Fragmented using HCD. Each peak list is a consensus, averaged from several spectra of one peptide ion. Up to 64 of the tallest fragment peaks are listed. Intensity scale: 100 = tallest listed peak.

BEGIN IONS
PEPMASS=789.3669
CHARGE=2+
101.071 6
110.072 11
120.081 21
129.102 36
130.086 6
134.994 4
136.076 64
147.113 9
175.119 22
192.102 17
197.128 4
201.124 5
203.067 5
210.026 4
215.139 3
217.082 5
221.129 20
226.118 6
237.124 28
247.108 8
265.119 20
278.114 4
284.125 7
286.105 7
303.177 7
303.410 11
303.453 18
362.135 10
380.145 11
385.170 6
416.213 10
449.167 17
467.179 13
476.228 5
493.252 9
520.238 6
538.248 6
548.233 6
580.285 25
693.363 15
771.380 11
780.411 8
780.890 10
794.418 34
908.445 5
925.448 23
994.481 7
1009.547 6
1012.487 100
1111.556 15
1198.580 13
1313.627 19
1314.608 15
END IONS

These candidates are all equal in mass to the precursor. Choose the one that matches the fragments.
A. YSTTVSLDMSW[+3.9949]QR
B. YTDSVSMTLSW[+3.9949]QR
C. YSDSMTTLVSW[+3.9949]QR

Final answer: B, YTDSVSMTLSW[+3.9949]QR.

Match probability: 0.99
Ion assignments: [(1012.487, "y8"), (136.076, "imm(Y)"), (794.418, "y6"), (237.124, "a2"), (580.285, "y4"), (925.448, "y7"), (175.119, "y1"), (265.119, "b2"), (1313.627, "y11"), (449.167, "b4-H2O"), (1111.556, "y9"), (693.363, "y5"), (467.179, "b4"), (1198.580, "y10"), (380.145, "b3"), (362.135, "b3-H2O"), (493.252, "y3"), (247.108, "b2-H2O"), (994.481, "y8-H2O"), (303.177, "y2"), (101.071, "imm(Q)"), (548.233, "b5-H2O"), (476.228, "y3-NH3"), (203.067, "int DS"), (201.124, "int LS"), (217.082, "int TD"), (197.128, "int TL-H2O"), (278.114, "int SW[+3.9949]"), (215.139, "int TL")]